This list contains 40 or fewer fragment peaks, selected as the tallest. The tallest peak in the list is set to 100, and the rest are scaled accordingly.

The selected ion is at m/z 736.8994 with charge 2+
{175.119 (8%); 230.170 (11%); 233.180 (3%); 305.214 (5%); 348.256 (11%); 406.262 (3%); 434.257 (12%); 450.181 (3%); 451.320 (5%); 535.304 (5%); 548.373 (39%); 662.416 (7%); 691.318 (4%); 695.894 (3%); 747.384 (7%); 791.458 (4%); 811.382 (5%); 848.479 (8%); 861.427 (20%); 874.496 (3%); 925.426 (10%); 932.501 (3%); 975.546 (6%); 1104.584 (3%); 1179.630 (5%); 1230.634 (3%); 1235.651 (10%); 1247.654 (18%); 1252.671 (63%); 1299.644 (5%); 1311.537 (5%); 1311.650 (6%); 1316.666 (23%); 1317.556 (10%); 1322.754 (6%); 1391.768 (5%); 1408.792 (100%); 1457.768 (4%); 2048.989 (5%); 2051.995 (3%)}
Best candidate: [TMTpro]-ETM[Oxidation]ENPK[TMTpro] (near certain, 99%)
Modified residues: a TMTpro tag on the N-terminus, oxidation on M3 and a TMTpro tag on K7
Theoretical neutral mass: 1471.7838 Da
Precursor error: +0.3 ppm
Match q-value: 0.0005
Protein match: Cadherin-13 (LOC103052983, A0A9F2QY75)
Location: 274-280
Order not fixed by the main ion series: none
Fragment matches: 305.214 is tag ion, 406.262 is a1, 434.257 is b1, 451.320 is y1, 535.304 is b2, 548.373 is y2, 662.416 is y3, 747.384 is b4-CH4SO, 791.458 is y4, 811.382 is b4, 861.427 is b5-CH4SO, 874.496 is y5-CH4SO, 925.426 is b5, 975.546 is y6-CH4SO

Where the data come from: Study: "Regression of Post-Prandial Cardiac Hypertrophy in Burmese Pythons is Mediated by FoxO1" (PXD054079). Sample origin: Python bivittatus. The sample: material: heart ventricle tissue; mixed: pooled feeding timepoints (TMT multiplex). The peptides come from proteins digested with trypsin. The experiment used Q Exactive HF-X as its mass spectrometer. Peaks come from MaxQuant's processed lists, in which most multiply charged fragments are given as 1+.